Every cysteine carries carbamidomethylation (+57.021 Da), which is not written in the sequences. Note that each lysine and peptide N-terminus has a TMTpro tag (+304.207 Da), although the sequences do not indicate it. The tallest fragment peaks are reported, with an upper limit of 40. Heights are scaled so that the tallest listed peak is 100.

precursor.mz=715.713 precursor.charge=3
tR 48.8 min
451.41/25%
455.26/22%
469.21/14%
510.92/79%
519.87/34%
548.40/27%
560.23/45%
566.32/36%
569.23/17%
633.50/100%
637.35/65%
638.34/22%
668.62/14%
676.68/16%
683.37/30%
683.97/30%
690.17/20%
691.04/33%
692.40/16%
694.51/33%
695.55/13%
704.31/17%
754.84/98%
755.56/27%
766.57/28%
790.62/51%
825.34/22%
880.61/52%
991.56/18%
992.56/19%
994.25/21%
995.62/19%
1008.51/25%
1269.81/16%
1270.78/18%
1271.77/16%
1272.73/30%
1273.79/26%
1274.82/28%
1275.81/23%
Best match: AHYGGFTVQNEAS[Formyl]K (0.90)
Formula: C83[13C]14H147N21[15N]4O29; Matched intensity: 57%; Backbone bonds with an ion: 9 of 13; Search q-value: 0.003; Taxon: Mus musculus; Neutral mass: 2144.117 Da
Peak assignments:
451.41/25% (y1)
455.26/22% (unassigned)
469.21/14% (b6++)
510.92/79% (b7-H2O++)
519.87/34% (b7++)
548.40/27% (y2-H2O)
560.23/45% (unassigned)
566.32/36% (y2)
569.23/17% (b8++)
633.50/100% (b9++)
637.35/65% (y3)
638.34/22% (y3 isotope)
668.62/14% (unassigned)
676.68/16% (b3)
683.37/30% (unassigned)
683.97/30% (unassigned)
690.17/20% (unassigned)
691.04/33% (unassigned)
692.40/16% (unassigned)
694.51/33% (unassigned)
695.55/13% (unassigned)
704.31/17% (unassigned)
754.84/98% (b11++)
755.56/27% (unassigned)
766.57/28% (y4)
790.62/51% (b12++ or b5)
825.34/22% (unassigned)
880.61/52% (y5)
991.56/18% (y6-NH3)
992.56/19% (unassigned)
994.25/21% (unassigned)
995.62/19% (unassigned)
1008.51/25% (y6)
1269.81/16% (unassigned)
1270.78/18% (unassigned)
1271.77/16% (unassigned)
1272.73/30% (unassigned)
1273.79/26% (unassigned)
1274.82/28% (unassigned)
1275.81/23% (unassigned)

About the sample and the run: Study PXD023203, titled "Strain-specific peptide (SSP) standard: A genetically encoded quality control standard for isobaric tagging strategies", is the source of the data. Organism(s): Mus musculus. Recorded for this sample: material: liver; mixed channels: liver from 8 mouse strains (129S1/SvImJ, A/J, C57BL/6J, CAST/EiJ, NOD/ShiLtJ, NZO/HlLtJ, PWK/PhJ, WSB/EiJ). Protease for the digest: trypsin. The instrument in this experiment was Orbitrap Eclipse; ions were fragmented by CID. Fragment masses are of low resolution, good to about 0.5 m/z.